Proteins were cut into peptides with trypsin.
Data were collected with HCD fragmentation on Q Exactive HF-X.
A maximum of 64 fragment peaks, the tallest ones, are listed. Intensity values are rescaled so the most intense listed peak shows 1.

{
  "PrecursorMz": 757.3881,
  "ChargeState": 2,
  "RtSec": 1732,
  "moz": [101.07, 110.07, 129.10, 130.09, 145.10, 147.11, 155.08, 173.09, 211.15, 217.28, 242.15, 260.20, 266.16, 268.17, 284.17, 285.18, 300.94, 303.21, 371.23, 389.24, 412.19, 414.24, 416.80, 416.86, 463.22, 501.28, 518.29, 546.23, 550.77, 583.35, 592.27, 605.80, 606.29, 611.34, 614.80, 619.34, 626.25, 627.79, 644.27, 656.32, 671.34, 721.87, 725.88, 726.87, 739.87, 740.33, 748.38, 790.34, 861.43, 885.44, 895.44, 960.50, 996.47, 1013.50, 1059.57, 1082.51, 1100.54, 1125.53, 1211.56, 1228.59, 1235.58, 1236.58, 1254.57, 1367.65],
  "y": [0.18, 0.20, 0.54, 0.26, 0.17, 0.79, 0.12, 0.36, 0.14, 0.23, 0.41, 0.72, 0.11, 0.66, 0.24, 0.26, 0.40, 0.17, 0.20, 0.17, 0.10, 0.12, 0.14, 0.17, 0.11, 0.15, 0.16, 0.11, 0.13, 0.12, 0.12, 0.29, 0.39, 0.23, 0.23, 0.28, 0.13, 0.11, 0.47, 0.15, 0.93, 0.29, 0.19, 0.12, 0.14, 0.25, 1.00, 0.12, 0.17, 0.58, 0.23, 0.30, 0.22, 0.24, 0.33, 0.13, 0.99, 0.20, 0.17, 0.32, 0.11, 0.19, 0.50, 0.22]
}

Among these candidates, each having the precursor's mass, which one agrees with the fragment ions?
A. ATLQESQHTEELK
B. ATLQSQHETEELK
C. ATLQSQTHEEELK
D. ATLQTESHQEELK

The peptide is ATLQSQHETEELK (B). Totals of matched b and y ions: 18 for A, 22 for B, 19 for C and 16 for D.

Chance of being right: 0.99
Interpreted peaks: imm. Q = 101.07; imm. H = 110.07; y1-H2O = 129.10; y1-NH3 = 130.09; a2 = 145.10; y1 = 147.11; b2-H2O = 155.08; b2 = 173.09; int(LQ) = 242.15; y2 = 260.20; b3-H2O = 268.17; y3-H2O = 371.23; y3 = 389.24; b4 = 414.24; b5 = 501.28; y4 = 518.29; y9^2+ = 550.77; y10-H2O^2+ = 605.80; y10-NH3^2+ = 606.29; y10^2+ = 614.80; y5 = 619.34; b11^2+ = 627.79; y11^2+ = 671.34; y12^2+ = 721.87; y6 = 748.38; y7 = 885.44; b8 = 895.44; b9 = 996.47; y8 = 1013.50; y9-H2O = 1082.51; y9 = 1100.54; b10 = 1125.53; y10-NH3 = 1211.56; y10 = 1228.59; b11-H2O = 1236.58; b11 = 1254.57; b12 = 1367.65